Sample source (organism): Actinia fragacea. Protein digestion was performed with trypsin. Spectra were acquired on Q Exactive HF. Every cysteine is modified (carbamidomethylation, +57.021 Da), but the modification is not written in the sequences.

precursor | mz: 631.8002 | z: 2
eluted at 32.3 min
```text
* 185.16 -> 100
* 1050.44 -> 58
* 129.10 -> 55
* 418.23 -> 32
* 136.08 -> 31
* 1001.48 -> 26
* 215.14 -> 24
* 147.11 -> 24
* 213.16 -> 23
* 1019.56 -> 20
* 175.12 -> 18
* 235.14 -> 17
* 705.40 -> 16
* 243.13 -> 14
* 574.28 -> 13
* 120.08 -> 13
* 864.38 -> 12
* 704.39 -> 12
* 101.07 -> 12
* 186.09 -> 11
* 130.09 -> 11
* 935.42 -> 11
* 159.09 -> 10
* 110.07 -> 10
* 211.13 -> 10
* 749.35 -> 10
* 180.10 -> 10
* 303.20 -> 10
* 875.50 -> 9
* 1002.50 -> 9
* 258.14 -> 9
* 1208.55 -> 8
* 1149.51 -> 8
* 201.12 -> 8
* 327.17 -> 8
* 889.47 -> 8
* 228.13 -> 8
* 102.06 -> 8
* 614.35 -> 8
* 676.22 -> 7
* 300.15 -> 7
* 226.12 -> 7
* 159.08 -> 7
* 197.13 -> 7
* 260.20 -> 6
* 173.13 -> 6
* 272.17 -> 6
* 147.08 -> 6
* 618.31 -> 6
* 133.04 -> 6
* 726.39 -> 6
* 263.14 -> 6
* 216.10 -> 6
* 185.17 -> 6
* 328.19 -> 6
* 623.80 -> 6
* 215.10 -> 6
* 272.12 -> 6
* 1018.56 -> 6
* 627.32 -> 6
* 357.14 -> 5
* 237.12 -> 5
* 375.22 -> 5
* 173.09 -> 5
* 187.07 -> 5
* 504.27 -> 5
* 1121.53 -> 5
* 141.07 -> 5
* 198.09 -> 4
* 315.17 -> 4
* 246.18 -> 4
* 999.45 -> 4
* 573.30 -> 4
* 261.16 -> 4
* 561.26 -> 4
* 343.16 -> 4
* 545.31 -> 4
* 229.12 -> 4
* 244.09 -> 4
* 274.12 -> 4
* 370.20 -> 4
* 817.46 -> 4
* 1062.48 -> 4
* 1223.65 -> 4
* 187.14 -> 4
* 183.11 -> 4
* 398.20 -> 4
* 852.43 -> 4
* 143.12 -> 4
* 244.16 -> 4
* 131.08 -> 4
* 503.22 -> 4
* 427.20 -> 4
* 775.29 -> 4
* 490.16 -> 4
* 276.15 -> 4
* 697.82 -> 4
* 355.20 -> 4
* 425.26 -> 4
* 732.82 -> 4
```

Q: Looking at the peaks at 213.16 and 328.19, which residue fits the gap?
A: The gap is 115.03, which matches aspartate (D), residue mass 115.03.

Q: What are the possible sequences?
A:
* LVDADMNEVEK (0.99)

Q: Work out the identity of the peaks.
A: immonium E = 102.06, y1-H2O = 129.10, y1-NH3 = 130.09, y1 = 147.11, a2 = 185.16, b2 = 213.16, y2-H2O = 258.14, y2 = 276.15, b3 = 328.19, internal-NEV = 343.16, y3 = 375.22, internal-DMNE = 490.16, y4 = 504.27, y5 = 618.31, y6 = 749.35, y7 = 864.38, y8 = 935.42, y9 = 1050.44, y10 = 1149.51

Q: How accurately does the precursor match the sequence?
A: Against the calculated m/z of 631.8003, the error is -0.1 ppm.